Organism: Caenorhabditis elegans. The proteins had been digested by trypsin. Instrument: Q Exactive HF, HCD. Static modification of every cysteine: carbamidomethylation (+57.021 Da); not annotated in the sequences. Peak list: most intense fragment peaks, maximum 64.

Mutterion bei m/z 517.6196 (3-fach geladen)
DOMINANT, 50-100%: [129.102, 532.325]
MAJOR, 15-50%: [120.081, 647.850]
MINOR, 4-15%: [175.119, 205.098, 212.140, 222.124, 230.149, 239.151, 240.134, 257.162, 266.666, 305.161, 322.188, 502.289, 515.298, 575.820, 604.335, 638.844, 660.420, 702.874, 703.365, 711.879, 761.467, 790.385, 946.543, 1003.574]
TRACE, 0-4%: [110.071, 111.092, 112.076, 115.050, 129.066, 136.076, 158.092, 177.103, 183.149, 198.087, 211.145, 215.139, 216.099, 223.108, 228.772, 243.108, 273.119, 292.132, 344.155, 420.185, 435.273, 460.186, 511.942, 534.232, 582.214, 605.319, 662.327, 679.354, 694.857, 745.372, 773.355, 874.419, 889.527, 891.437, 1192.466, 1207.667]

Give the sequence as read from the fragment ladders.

Since the precursor at m/z 517.6196 has charge 3+, its neutral mass is 1549.837 Da.

In the y series, reading runs from the C-terminus and begins at water plus a proton (19.018):
y1 175.119: +156.101 = R
y2 322.188: +147.069 = F
y3 435.273: +113.085 = L/I
y4 532.325: +97.052 = P
y5 660.420: +128.095 = K
y6 761.467: +101.047 = T
y7 889.527: +128.060 = Q
y8 946.543: +57.016 = G
y9 1003.574: +57.031 = G
y11 1207.667: +204.093 = a gap that could be F + G
Last y -> MH+ (whole peptide): 343.18 = an open gap

Series: b; read from: N-terminus; start: a proton (1.007):
b2 257.162: +256.155 = a gap that could be K + Q
b ion 662.327: +405.165 = an open gap
b ion 790.385: +128.058 = Q
b ion 891.437: +101.052 = T

From b 257.162, y 1207.667 and the neutral mass: 87.02 = S

So far the sequence reads (256.155 Da)S(204.093 Da)GGQTKPLFR, with masses in place of the unread parts. L stands for leucine or isoleucine, which have the same mass.

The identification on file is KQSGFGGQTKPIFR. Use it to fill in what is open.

256.155 = KQ (calculated 256.154)
204.093 = GF (calculated 204.090)
The peptide's calculated mass is 1549.837 Da.

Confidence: 99%
Peaks accounted for:
* 175.119 = y1 +R
* 322.188 = y2 +F
* 435.273 = y3 +I
* 532.325 = y4 +P
* 266.666 = y4²⁺
* 660.420 = y5 +K
* 761.467 = y6 +T
* 889.527 = y7 +Q
* 946.543 = y8 +G
* 1003.574 = y9 +G
* 502.289 = y9²⁺
* 575.820 = y10²⁺ +F
* 1207.667 = y11 +G
* 604.335 = y11²⁺
* 647.850 = y12²⁺ +S
* 711.879 = y13²⁺ +Q
* 257.162 = b2 +KQ
* 662.327 = b7
* 790.385 = b8 +Q
* 891.437 = b9 +T
* 158.092 = y1-NH3
* 305.161 = y2-NH3
* 515.298 = y4-NH3
* 638.844 = y12-H2O²⁺
* 702.874 = y13-H2O²⁺
* 703.365 = y13-NH3²⁺
* 239.151 = b2-H2O
* 240.134 = b2-NH3
* 120.081 = b2-H2O²⁺
* 773.355 = b8-NH3
* 511.942 = parent-NH3³⁺
* 115.050 = int(GG)
* 177.103 = int(GF-CO)
* 183.149 = int(PI-CO)
* 198.087 = int(QS-H2O)
* 205.098 = int(GF)
* 211.145 = int(PI)
* 212.140 = int(TK-H2O)
* 216.099 = int(QS)
* 230.149 = int(TK)
* 243.108 = int(GGQ)
* 273.119 = int(QSG)
* 292.132 = int(SGF)
* 344.155 = int(GGQT)
* 420.185 = int(QSGF)